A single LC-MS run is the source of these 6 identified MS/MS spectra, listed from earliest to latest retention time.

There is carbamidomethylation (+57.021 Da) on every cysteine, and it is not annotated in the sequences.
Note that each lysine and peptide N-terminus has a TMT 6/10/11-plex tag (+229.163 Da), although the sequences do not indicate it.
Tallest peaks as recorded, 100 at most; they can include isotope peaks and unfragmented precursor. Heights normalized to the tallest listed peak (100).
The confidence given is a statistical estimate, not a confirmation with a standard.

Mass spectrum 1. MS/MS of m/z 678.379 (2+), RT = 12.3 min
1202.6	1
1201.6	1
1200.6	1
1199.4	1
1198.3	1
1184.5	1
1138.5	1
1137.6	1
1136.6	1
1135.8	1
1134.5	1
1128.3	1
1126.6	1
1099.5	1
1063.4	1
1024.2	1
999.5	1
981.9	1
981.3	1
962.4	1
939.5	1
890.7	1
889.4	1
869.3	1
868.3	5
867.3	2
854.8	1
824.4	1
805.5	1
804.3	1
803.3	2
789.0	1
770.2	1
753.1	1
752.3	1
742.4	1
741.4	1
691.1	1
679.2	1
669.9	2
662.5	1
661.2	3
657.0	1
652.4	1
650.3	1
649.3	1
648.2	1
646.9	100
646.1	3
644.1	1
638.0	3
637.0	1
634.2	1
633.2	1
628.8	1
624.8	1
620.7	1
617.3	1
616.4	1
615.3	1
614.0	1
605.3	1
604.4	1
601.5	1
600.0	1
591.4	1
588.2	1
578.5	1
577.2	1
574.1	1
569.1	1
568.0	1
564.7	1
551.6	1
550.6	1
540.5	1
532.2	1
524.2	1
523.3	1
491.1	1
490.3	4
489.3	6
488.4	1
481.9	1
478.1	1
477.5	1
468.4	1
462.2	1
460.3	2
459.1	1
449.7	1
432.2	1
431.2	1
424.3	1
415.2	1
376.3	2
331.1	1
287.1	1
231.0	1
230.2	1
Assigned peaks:
y2	489.3
b5	867.3
Peptide: THM[+15.9949]HDLK
Reliability: 90%
Also possible: none in contention
Mods: oxidation on M3
Calculated mass: 1354.7433 Da
Measured neutral mass: 1354.743 Da

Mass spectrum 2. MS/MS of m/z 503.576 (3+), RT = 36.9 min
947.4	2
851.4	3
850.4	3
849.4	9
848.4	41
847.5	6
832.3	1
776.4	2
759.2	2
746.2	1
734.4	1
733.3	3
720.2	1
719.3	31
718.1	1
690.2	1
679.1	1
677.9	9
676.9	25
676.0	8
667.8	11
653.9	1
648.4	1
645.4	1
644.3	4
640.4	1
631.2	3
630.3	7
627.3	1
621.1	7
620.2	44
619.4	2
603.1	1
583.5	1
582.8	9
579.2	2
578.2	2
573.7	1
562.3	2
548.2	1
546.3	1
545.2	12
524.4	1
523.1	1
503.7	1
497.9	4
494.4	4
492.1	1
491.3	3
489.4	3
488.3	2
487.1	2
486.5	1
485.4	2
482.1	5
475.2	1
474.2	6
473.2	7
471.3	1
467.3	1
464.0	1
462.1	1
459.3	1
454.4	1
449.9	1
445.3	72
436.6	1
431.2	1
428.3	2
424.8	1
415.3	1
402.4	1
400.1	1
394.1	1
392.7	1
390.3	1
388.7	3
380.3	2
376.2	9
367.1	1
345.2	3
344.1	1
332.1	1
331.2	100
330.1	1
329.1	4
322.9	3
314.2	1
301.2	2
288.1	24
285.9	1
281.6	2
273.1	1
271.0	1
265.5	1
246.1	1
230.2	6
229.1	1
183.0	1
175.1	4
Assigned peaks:
y1	175.1
y2	331.2
b1	345.2
y6 2+	388.7
y7 2+	445.3
y3-H2O	473.2
b2-H2O	487.1
y3	491.3
y4-NH3	545.2
y4-NH3 isotope	546.3
y9 2+	582.8
b3	620.2
b3 isotope	621.1
b9 2+	667.8
b4	733.3
b4 isotope	734.4
b5	848.4
b5 isotope	849.4
b6	947.4
Peptide: DCDLDVACRR
Reliability: 99%
Also possible: none in contention
Mods: only the fixed ones
Calculated mass: 1507.7074 Da
Measured neutral mass: 1507.706 Da

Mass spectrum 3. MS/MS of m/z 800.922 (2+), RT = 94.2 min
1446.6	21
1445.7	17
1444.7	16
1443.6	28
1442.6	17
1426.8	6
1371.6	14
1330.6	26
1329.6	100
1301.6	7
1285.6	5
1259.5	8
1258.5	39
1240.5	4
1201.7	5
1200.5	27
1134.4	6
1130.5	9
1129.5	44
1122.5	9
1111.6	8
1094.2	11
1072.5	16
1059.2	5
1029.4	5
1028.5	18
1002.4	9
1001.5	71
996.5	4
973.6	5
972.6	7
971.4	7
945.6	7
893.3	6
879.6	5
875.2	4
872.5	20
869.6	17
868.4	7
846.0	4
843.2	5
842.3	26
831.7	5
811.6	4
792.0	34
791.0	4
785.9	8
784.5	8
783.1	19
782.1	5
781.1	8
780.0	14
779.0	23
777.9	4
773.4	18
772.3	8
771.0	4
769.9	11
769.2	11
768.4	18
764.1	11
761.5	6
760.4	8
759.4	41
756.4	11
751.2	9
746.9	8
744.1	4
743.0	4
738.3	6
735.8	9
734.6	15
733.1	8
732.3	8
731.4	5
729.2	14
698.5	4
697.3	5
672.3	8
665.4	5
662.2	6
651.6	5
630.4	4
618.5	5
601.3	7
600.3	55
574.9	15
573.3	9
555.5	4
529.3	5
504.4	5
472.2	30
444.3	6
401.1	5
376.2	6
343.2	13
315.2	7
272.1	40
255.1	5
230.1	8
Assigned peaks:
y2-NH3	255.1
y2	272.1
a1	315.2
b1	343.2
y3	401.1
a2	444.3
b2	472.2
y4	529.3
b3	573.3
y5	600.3
y5 isotope	601.3
b4	630.4
y6	729.2
a5	731.4
b5	759.4
b5 isotope	760.4
prec-H2O 2+	792.0
y7	842.3
y7 isotope	843.2
b6	872.5
y8	971.4
b7	1001.5
b7 isotope	1002.4
y9	1028.5
y9 isotope	1029.4
b8	1072.5
y10	1129.5
y10 isotope	1130.5
b9	1200.5
b9 isotope	1201.7
y11-H2O	1240.5
y11	1258.5
y11 isotope	1259.5
a10	1301.6
b10	1329.6
b10 isotope	1330.6
b11	1426.8
Peptide: LETGELEAQEPR
Reliability: 99%
Also possible: none in contention
Mods: only the fixed ones
Calculated mass: 1599.8307 Da
Measured neutral mass: 1599.829 Da

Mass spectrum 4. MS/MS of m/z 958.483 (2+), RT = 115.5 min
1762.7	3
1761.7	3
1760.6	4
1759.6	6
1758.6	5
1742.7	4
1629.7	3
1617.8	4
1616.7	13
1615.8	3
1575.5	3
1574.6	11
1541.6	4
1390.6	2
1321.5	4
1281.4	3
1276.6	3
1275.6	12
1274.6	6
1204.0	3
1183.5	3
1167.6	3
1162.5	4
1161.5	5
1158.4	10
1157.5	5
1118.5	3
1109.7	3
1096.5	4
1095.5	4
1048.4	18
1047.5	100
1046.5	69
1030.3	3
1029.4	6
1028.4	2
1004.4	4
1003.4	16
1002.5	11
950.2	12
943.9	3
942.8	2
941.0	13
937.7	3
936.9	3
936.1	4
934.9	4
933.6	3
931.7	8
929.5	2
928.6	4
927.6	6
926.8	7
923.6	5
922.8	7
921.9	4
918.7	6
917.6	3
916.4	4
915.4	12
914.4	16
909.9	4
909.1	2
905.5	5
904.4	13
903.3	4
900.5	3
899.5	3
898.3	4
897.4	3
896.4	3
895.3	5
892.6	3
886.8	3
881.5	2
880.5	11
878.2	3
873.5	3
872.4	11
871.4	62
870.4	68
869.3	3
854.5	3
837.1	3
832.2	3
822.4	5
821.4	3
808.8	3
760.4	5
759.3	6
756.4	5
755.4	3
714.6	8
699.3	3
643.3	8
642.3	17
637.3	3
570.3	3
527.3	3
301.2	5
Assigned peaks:
b1	301.2
b3	527.3
b4	642.3
b4 isotope	643.3
b5	755.4
y7	821.4
b6	870.4
y9-NH3	1029.4
y9-NH3 isotope	1030.3
y9	1046.5
b8	1095.5
y10	1161.5
y10 isotope	1162.5
y11	1274.6
y14	1615.8
Peptide: APEDIDPQPGSYEIR
Reliability: 90%
Also possible: none in contention
Mods: only the fixed ones
Calculated mass: 1914.9526 Da
Measured neutral mass: 1914.951 Da

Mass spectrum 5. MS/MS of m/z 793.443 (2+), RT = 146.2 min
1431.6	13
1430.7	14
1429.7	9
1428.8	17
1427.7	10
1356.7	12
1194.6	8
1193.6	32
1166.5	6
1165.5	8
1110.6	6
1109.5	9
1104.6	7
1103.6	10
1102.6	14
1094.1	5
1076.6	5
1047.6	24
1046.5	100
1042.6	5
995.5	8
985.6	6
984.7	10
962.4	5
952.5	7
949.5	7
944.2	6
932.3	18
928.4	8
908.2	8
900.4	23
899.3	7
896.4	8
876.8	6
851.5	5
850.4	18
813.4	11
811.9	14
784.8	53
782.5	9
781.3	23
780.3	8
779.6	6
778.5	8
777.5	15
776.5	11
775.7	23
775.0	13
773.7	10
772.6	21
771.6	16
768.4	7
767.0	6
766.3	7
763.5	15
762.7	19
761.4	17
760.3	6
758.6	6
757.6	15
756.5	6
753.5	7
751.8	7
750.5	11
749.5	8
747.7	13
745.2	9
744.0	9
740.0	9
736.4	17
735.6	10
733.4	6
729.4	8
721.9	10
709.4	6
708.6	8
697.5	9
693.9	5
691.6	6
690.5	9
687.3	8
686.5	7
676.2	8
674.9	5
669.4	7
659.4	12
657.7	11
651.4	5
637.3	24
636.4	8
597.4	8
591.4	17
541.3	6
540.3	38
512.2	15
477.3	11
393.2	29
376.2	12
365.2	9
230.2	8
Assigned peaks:
a1	365.2
y1	376.2
b1	393.2
y2	477.3
a2	512.2
b2	540.3
b2 isotope	541.3
y3	591.4
y8 2+	597.4
b3	637.3
y4	690.5
b4	736.4
prec-H2O 2+	784.8
y5	850.4
y5 isotope	851.5
b5	896.4
y6	949.5
b6	995.5
y7	1046.5
y7 isotope	1047.6
b7	1109.5
b7 isotope	1110.6
y8	1193.6
y8 isotope	1194.6
Peptide: YFPVCVNTK
Reliability: 99%
Also possible: none in contention
Mods: only the fixed ones
Calculated mass: 1584.8740 Da
Measured neutral mass: 1584.871 Da

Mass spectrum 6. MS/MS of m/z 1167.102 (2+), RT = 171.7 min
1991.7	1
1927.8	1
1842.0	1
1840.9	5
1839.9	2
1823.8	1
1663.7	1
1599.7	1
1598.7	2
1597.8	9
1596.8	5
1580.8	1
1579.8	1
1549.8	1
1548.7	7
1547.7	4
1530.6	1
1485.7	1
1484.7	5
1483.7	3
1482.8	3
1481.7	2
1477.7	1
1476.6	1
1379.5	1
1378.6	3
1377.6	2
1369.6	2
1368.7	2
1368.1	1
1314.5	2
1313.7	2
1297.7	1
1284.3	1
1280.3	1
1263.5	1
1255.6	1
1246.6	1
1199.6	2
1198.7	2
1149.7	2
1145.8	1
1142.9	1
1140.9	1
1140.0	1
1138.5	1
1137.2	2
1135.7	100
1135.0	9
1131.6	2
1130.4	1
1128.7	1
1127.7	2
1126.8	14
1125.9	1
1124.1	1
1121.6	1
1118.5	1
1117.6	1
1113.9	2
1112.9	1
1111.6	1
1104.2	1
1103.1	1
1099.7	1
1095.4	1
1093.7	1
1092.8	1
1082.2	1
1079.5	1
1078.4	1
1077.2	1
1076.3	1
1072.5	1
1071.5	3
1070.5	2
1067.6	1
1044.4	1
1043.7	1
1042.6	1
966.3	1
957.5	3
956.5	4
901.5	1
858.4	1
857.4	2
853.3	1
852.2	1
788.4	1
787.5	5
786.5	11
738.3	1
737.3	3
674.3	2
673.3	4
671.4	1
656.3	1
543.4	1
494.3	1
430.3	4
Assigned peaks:
b2	430.3
y6	737.3
y6 isotope	738.3
b5	786.5
b5 isotope	787.5
b7	956.5
b7 isotope	957.5
y10	1135.7
b9	1198.7
b9 isotope	1199.6
y14	1547.7
b13	1596.8
b15	1839.9
Peptide: LSLQDAVNQGLIDQDM[+15.9949]ATR
Reliability: 99%
Also possible: none in contention
Mods: oxidation on M16
Calculated mass: 2332.1896 Da
Measured neutral mass: 2332.189 Da

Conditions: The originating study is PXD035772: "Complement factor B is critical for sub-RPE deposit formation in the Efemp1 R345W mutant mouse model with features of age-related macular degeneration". Source species: Mus musculus. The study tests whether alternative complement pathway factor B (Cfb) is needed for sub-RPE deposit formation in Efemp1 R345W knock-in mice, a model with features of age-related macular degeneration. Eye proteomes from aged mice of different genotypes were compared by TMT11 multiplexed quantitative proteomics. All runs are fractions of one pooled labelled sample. Proteolysis was carried out with trypsin. Setup: Orbitrap Fusion Lumos, CID. Fragments were measured at unit resolution, so match them within 0.5 m/z.